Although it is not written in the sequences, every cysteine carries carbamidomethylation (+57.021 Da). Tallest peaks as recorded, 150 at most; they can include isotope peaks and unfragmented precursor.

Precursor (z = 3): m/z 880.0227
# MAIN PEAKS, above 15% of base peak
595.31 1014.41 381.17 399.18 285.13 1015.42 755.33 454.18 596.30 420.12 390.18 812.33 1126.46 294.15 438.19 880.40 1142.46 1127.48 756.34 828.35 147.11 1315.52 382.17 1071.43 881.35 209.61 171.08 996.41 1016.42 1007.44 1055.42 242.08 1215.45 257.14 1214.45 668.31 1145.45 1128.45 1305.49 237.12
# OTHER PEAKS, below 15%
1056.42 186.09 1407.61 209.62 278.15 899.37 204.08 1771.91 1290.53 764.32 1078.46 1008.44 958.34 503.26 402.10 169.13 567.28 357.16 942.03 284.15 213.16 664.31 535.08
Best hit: HFNPVCGSDMSTYANECTLCM[Oxidation]K, probability 0.99
Modifications: oxidation on M21
Monoisotopic mass: 2637.0426 Da
Precursor error: +1.4 ppm
Share of listed intensity explained: 62%
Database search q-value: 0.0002
Species: Homo sapiens
Neutral mass: 2637.046 Da
Labelled peaks: 147.11 = y1 | 294.15 = y2 | 454.18 = y3 | 668.31 = y5 | 828.35 = y6 | 1071.43 = y8 | 1142.46 = y9 | 285.13 = b2 | 399.18 = b3 | 595.31 = b5 | 755.33 = b6 | 899.37 = b8 | 1014.41 = b9 | 1145.45 = b10 | 390.18 = y3-CH4SO | 1078.46 = y9-CH4SO | 381.17 = b3-H2O | 996.41 = b9-H2O | 1214.45 = b11-H2O | 1215.45 = b11-NH3 | 1315.52 = b12-H2O | 257.14 = a2 | 186.09 = AN internal | 420.12 = CGSD internal | 382.17 = b3-H2O iso1 | 596.30 = b5 iso1 | 756.34 = b6 iso1 | 1015.42 = b9 iso1 | 1016.42 = b9 iso2

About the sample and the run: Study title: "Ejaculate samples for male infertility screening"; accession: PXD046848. The sample was obtained from Homo sapiens. Sample details: material: seminal plasma; clinical group: healthy normozoospermic fertile. Proteins were cut into peptides with trypsin. Note that the instrument was Q Exactive HF.